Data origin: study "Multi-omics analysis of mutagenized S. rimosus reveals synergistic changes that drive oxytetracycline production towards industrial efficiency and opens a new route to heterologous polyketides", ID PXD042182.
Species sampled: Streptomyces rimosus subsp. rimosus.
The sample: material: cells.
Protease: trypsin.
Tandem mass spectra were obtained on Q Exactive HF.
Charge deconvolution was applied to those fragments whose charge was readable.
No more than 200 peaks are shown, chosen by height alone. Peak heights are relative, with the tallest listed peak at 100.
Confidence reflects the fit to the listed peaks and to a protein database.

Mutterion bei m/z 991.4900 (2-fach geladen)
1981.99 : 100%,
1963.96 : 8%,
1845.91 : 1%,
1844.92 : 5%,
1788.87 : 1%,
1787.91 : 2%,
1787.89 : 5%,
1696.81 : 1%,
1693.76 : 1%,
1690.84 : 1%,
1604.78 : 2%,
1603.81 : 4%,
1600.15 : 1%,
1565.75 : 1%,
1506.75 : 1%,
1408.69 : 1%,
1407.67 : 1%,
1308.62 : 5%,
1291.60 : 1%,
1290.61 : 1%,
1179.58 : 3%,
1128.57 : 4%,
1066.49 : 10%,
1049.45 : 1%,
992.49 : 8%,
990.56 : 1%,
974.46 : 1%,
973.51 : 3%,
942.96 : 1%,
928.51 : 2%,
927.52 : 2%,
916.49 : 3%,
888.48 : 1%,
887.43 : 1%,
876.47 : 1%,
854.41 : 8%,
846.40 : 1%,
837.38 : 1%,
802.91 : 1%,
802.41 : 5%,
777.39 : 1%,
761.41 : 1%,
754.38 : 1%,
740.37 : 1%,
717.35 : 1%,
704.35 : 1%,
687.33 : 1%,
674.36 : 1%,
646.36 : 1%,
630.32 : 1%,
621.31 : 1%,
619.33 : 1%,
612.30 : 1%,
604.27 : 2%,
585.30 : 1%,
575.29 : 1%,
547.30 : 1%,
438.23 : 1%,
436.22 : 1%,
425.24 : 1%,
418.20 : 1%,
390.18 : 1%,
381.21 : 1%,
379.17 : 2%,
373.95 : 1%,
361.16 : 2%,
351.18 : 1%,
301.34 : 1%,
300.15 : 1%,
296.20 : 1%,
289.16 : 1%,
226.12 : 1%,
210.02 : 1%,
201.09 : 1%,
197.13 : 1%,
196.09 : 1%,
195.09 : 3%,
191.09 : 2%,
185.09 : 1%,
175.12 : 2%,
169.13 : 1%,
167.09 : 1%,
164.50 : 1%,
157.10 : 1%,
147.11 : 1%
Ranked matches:
* HGPSPVVELPDHIGEENR [0.99]
Chemical formula: C85H132N26O29 | Mass error: +0.0 ppm | Cleavages seen: 15 of 17 | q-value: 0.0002 | Order taken from the database: P10-D11, G14-E15
Labelled peaks:
ion	m/z
precursor	1981.99
y9	1066.49
y7	854.41
y17	1844.92
y11	1308.62
y16	1787.89
y14 2+	802.41
b11	1128.57
y14	1603.81
y10	1179.58
b2	195.09
b9	916.49
y1	175.12
b4-H2O	361.16
y5	604.27
b4	379.17
y12	1407.67
b6	575.29
y15	1690.84
y2	289.16
b7	674.36
y17 M+1	1845.91
y14 2+ M+1	802.91
int(PSPV)	381.21
y6	717.35
int(PVVE)	425.24
y3	418.20
y11-NH3	1291.60
y12 2+	704.35
a2	167.09
y13	1506.75
a6	547.30
a7	646.36
y11-H2O	1290.61
y7-NH3	837.38
y9-NH3	1049.45
int(IGE)	300.15
a4	351.18
int(PVV)	296.20